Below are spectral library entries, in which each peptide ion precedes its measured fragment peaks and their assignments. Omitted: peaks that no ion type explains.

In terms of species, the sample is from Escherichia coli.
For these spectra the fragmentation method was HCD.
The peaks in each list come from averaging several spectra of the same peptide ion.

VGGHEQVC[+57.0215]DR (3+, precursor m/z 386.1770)
- 806.345/62% y6
- 677.302/39% y5
- 660.276/10% y5-NH3
- 608.277/8% b6
- 549.244/24% y4
- 529.227/70% y9 2+
- 520.718/11% y9-NH3 2+
- 520.221/9% y9-H2O 2+
- 500.715/6% y8 2+
- 483.197/7% b9-NH3 2+
- 472.206/50% y7 2+
- 450.176/30% y3
- 381.151/19% GGHE internal
- 353.156/7% y9 3+
- 290.145/6% y2
- 267.108/10% HE internal
- 252.109/45% GGH internal
- 195.088/16% GH internal
- 175.119/47% y1
- 129.102/38% a2
- 110.072/100% immonium H
- 102.055/6% immonium E
- 84.045/10% immonium E-H2O
Conf.: 99%

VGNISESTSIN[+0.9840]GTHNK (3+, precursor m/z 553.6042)
- 1275.595/9% y12
- 1059.506/15% y10
- 972.477/10% y9
- 871.427/22% y8
- 784.395/20% y7
- 671.312/100% y6
- 654.286/17% y6-NH3
- 653.303/14% y6-H2O
- 556.285/35% y5
- 499.264/8% y4
- 411.162/19% N[+0.9840]GTH internal
- 398.215/28% y3
- 381.188/8% y3-NH3
- 304.115/9% SES internal
- 286.104/11% SES-H2O internal
- 285.157/8% GNI internal
- 271.141/54% b3
- 261.156/28% y2
- 252.110/11% HN internal
- 244.130/9% y2-NH3
- 239.114/9% TH internal
- 228.135/11% NI internal
- 200.140/34% NI-CO internal
- 172.072/30% GN internal
- 159.077/7% GT internal
- 157.098/32% b2
- 147.113/31% y1
- 130.087/16% y1-NH3
- 129.102/44% a2
- 110.071/55% immonium H
- 102.055/12% immonium E
Conf.: 99%